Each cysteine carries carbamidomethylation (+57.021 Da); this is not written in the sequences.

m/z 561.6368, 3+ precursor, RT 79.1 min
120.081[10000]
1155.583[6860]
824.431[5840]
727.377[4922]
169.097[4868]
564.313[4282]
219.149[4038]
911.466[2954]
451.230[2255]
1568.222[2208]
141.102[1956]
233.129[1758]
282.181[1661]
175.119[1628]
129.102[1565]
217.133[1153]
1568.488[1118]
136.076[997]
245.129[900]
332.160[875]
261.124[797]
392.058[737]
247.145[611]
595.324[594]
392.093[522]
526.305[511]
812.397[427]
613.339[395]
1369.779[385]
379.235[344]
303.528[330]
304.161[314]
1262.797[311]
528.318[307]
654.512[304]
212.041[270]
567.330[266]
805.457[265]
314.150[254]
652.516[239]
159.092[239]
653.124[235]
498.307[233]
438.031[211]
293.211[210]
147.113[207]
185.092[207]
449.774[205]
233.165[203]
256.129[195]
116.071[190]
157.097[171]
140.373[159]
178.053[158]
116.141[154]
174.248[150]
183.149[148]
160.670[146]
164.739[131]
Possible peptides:
- FVPALPFSPYIFER 0.99
Formula: C85H119N17O19
Calculated monoisotopic mass: 1681.8868 Da
Precursor mass error: +1.0 ppm
Explained intensity: 83%
Order not fixed by the main ion series: F1-V2, P3-L5, P6-F7
Peaks accounted for: y1 = 175.119, y2 = 304.161, y3 = 451.230, y4 = 564.313, y5 = 727.377, y6 = 824.431, y7 = 911.466, y9 = 1155.583, b2 = 247.145, b5 = 528.318, a2 = 219.149, int PA-CO = 141.102, int SP-CO = 157.097, int PA = 169.097, int SP = 185.092, int PF-CO = 217.133, int PY-CO = 233.129, int PF = 245.129, int PY = 261.124, int PAL = 282.181, int PFS-H2O = 314.150, int PFS = 332.160, int PALP = 379.235, int PALPF = 526.305, int PALPFS = 613.339, Imm-F = 120.081, Imm-Y = 136.076

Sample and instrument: The sample analysed here came from Schistosoma mansoni. Sample details: material: esophageal fragment; time: adult, 45 days after mouse infection. Proteolysis was carried out with trypsin.